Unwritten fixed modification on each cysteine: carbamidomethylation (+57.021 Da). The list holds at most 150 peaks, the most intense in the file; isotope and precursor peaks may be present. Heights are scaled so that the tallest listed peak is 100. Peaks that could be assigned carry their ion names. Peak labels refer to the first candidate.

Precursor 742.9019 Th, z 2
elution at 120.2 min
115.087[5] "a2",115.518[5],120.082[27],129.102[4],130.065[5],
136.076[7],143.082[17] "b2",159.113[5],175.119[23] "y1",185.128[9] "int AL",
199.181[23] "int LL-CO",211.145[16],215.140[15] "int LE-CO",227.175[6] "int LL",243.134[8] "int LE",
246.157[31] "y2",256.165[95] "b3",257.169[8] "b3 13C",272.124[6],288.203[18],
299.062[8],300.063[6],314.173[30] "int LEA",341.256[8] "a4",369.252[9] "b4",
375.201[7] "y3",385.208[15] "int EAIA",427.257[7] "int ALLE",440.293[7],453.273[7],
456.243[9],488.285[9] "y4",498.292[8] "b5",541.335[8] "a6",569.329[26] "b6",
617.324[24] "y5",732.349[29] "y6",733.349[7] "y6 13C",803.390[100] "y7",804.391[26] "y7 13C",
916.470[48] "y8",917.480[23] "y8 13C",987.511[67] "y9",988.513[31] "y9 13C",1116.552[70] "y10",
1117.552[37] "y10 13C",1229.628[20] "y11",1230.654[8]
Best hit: AALLEAIADEIEAR
Certainty: 99%
Modified residues: none | Backbone bonds with an ion: 12 of 13 | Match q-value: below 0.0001 | Order taken from the database: none

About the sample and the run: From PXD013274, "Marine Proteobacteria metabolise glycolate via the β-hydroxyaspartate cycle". The sample derives from Paracoccus denitrificans PD1222. Sample conditions: strain: PD1222; material: cells; time: mid-exponential phase; extract: SDS lysate, tryptic peptides (SP3). The peptides come from proteins digested with trypsin. The mass spectrometer was Q Exactive.